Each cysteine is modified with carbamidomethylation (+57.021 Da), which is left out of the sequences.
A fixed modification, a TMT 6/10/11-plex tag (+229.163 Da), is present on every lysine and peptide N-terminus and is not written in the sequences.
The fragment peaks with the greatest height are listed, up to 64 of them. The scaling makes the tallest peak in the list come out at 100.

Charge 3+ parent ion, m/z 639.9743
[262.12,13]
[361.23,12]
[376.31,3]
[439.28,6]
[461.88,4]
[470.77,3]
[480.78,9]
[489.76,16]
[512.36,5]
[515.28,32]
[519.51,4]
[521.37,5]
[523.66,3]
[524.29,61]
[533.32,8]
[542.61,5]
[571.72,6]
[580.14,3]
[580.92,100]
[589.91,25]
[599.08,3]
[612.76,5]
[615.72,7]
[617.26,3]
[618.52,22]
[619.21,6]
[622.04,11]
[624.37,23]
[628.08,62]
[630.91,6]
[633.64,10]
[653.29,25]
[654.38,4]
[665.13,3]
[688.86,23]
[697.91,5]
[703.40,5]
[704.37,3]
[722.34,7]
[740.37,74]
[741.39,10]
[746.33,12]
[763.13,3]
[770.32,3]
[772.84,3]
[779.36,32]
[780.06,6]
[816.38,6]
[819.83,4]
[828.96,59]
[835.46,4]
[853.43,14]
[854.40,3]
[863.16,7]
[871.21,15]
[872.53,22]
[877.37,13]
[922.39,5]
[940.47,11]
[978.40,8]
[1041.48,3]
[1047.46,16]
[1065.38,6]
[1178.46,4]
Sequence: QSGDEMTSLSEYVSR
P(correct): 0.99
Close rivals: n/a
Mods: only the fixed ones; Molecular formula: C76[13C]4H129N20[15N]O31S; Calculated mass: 1916.8989 Da; Precursor mass error: +1.2 ppm; Explained intensity: 71%; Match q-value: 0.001; From protein: Heat shock protein HSP 90-beta (HSP90AB1, P08238); Termini: one end was not made by the enzyme; Stretches of unproven order: Q1-D4
Annotated peaks: 262.12: y2+, 361.23: y3+, 470.77: y8++, 480.78: b7-H2O++, 489.76: b7++, 521.37: y9++, 524.29: y4+, 533.32: b8++, 580.92: b9-H2O++, 589.91: b9++, 617.26: b4+, 624.37: b10-H2O++, 653.29: y5+, 654.38: y5+ isotope, 688.86: b11-H2O++, 697.91: b11++, 722.34: y6-H2O+, 740.37: y6+, 741.39: y6+ isotope, 746.33: b5+, 770.32: b12-H2O++, 779.36: b12++, 819.83: b13-H2O++, 828.96: b13++, 835.46: y7-H2O+, 853.43: y7+, 854.40: y7+ isotope, 872.53: b14++, 877.37: b6+, 940.47: y8+, 978.40: b7+, 1041.48: y9+, 1047.46: b8-H2O+, 1065.38: b8+, 1178.46: b9+

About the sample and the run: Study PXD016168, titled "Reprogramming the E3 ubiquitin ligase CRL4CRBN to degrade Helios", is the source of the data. This one is from Homo sapiens. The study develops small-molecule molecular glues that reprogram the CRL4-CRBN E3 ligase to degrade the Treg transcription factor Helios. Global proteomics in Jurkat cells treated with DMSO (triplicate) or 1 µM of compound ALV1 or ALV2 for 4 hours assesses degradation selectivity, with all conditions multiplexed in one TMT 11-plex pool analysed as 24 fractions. Enzymatic digestion was performed using trypsin. The measurements used Orbitrap Fusion Lumos as the mass spectrometer and CID for fragmentation. MS2 resolution: low (0.5 m/z tolerance).